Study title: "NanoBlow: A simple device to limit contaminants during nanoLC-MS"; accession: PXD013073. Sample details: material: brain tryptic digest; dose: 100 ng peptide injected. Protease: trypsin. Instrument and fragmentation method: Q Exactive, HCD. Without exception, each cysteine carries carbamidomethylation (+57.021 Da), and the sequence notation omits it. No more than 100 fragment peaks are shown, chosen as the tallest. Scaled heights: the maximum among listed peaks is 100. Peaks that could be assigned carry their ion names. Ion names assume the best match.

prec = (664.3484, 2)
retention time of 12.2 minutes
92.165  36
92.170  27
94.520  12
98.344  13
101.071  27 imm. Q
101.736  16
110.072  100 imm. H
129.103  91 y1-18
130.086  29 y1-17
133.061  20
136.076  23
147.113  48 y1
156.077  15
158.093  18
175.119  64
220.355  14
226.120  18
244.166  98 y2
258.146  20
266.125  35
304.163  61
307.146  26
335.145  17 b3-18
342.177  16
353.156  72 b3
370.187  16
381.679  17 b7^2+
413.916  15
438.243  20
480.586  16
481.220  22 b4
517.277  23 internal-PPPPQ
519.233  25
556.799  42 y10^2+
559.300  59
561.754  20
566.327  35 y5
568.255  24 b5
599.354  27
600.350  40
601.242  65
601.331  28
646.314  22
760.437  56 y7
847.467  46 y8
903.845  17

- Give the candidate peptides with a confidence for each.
  * SQHQSPPPPQPK - 99%

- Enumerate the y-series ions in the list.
  y1, y2, y5, y7, y8 and y10.

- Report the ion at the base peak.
  The peak at m/z 110.072 belongs to imm. H, i.e. the immonium ion of histidine.

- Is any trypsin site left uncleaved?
  None.

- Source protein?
  Polyadenylate-binding protein-interacting protein 1 (Paip1, F6Y616), residues 43 to 54.